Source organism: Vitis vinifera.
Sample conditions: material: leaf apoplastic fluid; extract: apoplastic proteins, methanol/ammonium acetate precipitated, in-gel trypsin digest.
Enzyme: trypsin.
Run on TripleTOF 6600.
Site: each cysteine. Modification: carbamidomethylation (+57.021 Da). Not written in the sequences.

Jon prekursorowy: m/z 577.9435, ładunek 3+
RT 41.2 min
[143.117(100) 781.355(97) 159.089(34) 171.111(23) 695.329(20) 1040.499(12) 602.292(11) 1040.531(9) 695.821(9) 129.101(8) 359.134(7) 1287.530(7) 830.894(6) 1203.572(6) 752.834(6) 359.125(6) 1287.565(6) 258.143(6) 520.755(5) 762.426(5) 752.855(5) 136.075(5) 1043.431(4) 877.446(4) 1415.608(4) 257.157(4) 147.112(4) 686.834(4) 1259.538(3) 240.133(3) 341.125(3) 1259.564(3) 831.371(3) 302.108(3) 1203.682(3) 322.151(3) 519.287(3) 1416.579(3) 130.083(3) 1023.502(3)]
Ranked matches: {"AVGDWYYDRSPFQK": "confident"}
Modified residues: none; Elemental formula: C81H110N20O23; Calculated monoisotopic mass: 1730.8053 Da; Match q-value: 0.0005; Order not shown by the fragments: R9-S10, P11-Q13
Peaks accounted for: 129.101 -> y1-H2O | 130.083 -> y1-NH3 | 136.075 -> Y immonium | 143.117 -> a2 | 147.112 -> y1 | 159.089 -> W immonium | 171.111 -> b2 | 257.157 -> y2-H2O | 258.143 -> y2-NH3 | 302.108 -> internal-DW | 359.134 -> internal-GDW | 519.287 -> y4 | 520.755 -> y8++ | 602.292 -> y9++ | 686.834 -> y10-NH3++ | 695.329 -> y10++ | 695.821 -> y10++ 13C | 752.855 -> y11++ | 762.426 -> y6 | 781.355 -> y12++ | 830.894 -> y13++ | 877.446 -> y7 | 1023.502 -> y8-NH3 | 1040.531 -> y8 | 1203.572 -> y9